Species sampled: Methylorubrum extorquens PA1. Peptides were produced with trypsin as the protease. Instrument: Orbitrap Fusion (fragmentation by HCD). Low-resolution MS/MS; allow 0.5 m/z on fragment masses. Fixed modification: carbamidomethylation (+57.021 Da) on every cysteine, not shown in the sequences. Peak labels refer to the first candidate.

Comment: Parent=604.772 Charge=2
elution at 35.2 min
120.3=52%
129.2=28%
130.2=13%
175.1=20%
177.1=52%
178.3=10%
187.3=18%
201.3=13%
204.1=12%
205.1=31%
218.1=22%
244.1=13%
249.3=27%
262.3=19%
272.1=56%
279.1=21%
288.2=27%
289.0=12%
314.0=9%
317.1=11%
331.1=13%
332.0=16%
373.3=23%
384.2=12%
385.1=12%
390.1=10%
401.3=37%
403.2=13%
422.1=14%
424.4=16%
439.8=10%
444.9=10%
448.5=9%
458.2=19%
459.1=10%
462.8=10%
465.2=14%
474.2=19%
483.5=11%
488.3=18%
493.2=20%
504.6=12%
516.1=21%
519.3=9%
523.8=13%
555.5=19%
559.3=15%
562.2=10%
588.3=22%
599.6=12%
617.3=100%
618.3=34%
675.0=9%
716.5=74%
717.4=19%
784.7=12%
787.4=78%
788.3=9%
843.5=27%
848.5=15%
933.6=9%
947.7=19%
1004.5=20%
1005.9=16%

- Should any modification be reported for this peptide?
  None.

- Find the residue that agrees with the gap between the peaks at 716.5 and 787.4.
  Gap of 70.9 observed, consistent with residue mass 71.0 for alanine (A).

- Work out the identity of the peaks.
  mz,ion
175.1,y1+
272.1,y2+
401.3,y3+
617.3,y5+
716.5,y6+
787.4,y7+
474.2,y8++
1004.5,y9+
205.1,b2+
262.3,b3+
422.1,b4+
493.2,b5+
384.2,y3-NH3+
244.1,b3-H2O+
177.1,a2+
465.2,a5+ or y8-H2O++
120.3,immonium F
618.3,y5+ M+1
717.4,y6+ M+1
788.3,y7+ M+1

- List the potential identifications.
  GFGCAVTDEPR
How sure: high, 99%

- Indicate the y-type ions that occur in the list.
  y1, y2, y3, y5, y6, y7, y8 and y9.

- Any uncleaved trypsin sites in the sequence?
  No site was missed.

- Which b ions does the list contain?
  b2, b3, b4 and b5.

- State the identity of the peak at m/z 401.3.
  The peak at m/z 401.3 comes from y3+, that is, the last 3 residues (EPR), charge 1+.